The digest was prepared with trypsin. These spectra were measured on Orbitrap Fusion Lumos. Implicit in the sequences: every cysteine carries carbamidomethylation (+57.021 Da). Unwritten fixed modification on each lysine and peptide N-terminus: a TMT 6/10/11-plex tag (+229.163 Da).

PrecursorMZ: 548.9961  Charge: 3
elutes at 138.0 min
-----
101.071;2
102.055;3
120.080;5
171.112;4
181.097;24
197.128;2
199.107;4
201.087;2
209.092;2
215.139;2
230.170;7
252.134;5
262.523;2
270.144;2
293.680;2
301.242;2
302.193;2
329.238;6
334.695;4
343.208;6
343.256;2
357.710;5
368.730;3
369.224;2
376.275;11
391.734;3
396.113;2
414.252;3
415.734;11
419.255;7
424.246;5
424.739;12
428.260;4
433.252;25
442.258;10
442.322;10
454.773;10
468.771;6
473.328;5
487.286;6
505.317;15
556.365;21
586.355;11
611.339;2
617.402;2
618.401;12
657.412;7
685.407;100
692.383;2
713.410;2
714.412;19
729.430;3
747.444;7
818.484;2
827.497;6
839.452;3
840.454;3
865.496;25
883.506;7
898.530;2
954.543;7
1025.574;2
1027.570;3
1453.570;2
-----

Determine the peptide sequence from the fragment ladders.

Precursor at m/z 548.9961 and 3+, hence neutral mass 1643.966 Da.

The y ladder begins at 19.018 (water plus a proton) and is read from the C-terminus:
y1 376.275: +357.257 = K(+229.16)
y2 505.317: +129.042 = E
y3 618.401: +113.084 = L/I
y4 747.444: +129.043 = E
y5 818.484: +71.040 = A
Beyond the last y ion, up to the whole peptide (MH+): 826.49 = residues not identified by this step

Start at 1.007 (a proton) and follow the b series from the N-terminus:
b2 487.286: +486.279 = a gap (could be A + W, or E + Q, after taking off the terminal +229.16, in either order)
b3 586.355: +99.069 = V
b4 714.412: +128.057 = Q
b5 827.497: +113.085 = L/I
b6 898.530: +71.033 = A
b7 1027.570: +129.040 = E
Between the last b ion and the whole peptide (MH+ - H2O): 599.39 = residues not identified by this step

So far the sequence reads <gap 486.279>VQLAELEK, with masses in place of the unread parts. L stands for leucine or isoleucine, which have the same mass.

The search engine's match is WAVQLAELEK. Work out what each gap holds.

(+229.16)-WA accounts for the 486.279 gap (calc. 486.279).
The whole peptide comes to 1643.965 Da, against 1643.966 measured.

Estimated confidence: firm, 99%
Fragment ions:
- b4, 714.412
- y2, 505.317
- y3, 618.401
- y1, 376.275
- b3, 586.355
- y4, 747.444
- tag ion, 230.170
- b2, 487.286
- b5, 827.497
- imm. E, 102.055
- b7, 1027.570
- y4-18, 729.430
- b6, 898.530
- y5, 818.484
- imm. Q, 101.071